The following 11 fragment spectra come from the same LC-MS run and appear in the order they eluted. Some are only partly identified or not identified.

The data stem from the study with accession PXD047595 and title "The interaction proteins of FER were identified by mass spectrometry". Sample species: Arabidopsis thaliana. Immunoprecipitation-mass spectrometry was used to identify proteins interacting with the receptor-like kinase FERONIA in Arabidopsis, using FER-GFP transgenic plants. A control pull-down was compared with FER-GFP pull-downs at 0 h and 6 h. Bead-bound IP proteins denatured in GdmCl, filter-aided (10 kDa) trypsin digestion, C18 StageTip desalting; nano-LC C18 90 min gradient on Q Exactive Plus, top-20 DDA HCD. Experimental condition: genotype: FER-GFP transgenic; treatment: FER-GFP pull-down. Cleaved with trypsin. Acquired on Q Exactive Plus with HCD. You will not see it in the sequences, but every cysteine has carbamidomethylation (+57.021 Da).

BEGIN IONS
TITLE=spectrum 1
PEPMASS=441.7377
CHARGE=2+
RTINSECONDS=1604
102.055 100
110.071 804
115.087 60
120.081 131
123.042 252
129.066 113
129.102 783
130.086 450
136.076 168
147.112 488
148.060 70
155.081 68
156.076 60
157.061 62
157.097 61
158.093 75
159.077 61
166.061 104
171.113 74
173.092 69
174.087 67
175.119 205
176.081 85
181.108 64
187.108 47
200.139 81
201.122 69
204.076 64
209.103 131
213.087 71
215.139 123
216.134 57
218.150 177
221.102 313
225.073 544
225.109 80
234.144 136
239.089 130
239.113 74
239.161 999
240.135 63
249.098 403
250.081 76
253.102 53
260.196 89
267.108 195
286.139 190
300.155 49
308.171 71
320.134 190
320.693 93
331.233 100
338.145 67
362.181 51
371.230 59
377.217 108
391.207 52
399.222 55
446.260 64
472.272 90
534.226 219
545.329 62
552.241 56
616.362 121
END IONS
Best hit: not identified

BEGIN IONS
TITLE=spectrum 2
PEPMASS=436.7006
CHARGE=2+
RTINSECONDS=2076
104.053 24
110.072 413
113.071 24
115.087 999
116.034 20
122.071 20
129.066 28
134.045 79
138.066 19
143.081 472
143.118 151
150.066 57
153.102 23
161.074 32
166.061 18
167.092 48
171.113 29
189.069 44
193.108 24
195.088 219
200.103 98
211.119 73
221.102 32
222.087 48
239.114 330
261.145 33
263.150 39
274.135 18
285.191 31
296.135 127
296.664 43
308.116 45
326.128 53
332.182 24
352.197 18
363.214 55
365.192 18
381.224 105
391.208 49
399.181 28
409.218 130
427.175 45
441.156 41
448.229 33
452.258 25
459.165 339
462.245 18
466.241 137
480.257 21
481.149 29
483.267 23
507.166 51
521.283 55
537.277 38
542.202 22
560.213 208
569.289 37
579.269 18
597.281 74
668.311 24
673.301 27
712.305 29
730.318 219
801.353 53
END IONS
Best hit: no confident match

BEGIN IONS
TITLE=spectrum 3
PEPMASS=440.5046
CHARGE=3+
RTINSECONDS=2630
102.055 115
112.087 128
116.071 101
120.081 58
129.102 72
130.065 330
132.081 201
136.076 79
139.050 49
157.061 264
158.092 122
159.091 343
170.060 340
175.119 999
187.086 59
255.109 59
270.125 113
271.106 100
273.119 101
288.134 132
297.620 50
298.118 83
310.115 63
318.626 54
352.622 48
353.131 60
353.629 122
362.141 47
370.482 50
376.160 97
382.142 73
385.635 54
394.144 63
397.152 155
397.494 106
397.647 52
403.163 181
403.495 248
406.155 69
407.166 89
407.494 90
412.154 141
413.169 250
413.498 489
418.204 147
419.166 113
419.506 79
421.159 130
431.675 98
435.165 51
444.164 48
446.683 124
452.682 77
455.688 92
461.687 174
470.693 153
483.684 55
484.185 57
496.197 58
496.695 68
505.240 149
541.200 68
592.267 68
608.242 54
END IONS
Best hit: no confident match

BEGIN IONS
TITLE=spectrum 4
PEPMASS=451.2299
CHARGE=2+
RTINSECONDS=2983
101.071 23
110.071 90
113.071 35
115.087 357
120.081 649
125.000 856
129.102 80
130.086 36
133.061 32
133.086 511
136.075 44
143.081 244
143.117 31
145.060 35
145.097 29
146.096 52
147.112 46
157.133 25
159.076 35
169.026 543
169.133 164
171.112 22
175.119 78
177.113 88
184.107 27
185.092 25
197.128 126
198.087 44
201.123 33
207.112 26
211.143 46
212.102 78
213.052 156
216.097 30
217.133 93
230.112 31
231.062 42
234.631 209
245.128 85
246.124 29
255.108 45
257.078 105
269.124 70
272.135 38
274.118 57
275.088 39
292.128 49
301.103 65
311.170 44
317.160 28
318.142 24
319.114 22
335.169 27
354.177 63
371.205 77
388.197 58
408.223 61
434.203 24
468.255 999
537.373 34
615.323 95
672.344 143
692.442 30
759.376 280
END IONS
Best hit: no peptide assigned

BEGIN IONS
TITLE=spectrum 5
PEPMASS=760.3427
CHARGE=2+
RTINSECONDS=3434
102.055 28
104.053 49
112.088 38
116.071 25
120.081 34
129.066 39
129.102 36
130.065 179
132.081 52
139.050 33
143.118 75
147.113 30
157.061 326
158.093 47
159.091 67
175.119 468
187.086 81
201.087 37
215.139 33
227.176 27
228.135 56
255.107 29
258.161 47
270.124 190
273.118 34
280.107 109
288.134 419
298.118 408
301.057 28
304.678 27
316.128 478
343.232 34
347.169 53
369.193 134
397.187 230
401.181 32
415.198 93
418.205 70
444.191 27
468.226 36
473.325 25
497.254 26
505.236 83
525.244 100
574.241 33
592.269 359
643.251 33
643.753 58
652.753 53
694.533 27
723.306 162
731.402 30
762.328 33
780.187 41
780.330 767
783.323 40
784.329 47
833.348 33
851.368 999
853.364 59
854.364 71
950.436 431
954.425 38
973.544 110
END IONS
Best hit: no reliable match

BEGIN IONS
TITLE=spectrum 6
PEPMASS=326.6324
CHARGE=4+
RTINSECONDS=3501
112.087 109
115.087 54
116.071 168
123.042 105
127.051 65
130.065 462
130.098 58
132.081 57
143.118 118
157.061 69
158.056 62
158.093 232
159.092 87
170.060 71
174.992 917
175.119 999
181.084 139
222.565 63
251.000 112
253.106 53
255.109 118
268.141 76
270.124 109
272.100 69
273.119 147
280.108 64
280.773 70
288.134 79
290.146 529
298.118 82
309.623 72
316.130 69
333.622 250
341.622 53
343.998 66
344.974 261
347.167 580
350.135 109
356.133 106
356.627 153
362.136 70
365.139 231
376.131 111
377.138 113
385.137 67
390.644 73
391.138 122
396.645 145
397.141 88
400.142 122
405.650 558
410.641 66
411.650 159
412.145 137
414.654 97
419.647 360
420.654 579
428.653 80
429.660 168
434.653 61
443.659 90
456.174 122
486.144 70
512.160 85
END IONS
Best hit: no confident match

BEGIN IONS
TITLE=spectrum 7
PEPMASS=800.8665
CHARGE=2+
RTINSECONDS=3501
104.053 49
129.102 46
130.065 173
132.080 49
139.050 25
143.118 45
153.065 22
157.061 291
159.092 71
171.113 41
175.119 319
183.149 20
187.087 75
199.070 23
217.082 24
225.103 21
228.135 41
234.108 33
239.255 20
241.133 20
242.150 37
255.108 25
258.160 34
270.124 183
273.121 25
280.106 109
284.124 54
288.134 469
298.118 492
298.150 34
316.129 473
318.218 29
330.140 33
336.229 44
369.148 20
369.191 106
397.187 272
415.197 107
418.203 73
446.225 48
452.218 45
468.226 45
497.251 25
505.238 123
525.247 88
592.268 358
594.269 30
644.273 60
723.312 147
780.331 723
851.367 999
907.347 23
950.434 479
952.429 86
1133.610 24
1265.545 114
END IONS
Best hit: unidentified

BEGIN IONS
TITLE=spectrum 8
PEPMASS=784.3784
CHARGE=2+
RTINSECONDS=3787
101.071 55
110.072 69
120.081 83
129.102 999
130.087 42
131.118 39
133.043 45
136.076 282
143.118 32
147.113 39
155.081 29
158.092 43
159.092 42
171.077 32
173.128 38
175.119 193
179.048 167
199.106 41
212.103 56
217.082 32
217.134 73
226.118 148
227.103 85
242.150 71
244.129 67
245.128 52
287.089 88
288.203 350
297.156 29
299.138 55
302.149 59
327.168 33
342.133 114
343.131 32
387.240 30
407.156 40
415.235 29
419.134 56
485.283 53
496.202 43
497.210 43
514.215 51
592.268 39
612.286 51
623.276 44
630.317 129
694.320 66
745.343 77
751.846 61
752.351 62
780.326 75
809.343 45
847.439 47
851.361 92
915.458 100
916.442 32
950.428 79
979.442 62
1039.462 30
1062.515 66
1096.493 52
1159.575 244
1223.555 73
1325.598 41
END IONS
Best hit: unknown

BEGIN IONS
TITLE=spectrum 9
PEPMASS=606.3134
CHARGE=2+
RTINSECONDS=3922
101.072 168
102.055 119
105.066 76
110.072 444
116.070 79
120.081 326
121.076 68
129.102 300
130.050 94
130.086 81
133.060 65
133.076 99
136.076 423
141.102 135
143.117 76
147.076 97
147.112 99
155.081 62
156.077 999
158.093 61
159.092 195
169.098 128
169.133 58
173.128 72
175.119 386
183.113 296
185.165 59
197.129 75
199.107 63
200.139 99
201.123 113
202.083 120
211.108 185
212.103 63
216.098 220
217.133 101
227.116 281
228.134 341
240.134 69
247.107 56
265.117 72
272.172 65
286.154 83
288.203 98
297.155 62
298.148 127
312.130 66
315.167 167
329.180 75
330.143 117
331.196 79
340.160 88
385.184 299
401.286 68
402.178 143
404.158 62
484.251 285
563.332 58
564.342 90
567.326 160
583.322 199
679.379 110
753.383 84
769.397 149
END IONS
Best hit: unknown

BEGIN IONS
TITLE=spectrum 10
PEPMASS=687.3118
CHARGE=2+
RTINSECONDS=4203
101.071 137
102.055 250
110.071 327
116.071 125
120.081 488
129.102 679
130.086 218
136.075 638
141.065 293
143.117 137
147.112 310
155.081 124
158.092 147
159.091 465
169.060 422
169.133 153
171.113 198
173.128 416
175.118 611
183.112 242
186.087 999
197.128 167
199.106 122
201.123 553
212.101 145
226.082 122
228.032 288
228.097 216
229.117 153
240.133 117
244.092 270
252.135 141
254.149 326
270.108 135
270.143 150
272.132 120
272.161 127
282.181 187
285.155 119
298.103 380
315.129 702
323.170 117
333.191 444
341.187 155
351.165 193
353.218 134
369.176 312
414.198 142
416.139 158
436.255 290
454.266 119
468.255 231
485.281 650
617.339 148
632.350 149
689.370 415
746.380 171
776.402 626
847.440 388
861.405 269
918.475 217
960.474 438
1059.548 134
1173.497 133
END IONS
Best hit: none found

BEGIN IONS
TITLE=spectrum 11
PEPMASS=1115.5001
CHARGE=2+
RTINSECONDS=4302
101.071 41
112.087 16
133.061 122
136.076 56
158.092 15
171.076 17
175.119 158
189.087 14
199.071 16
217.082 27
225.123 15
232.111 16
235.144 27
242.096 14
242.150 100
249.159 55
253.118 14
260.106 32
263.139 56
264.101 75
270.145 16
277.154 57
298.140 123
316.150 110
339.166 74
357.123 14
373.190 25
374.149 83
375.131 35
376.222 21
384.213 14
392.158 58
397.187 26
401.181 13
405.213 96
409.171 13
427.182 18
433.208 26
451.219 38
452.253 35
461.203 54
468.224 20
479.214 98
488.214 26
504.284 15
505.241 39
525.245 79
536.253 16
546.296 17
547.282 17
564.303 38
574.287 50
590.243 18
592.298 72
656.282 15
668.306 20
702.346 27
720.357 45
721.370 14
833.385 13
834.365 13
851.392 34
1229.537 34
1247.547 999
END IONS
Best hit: no confident match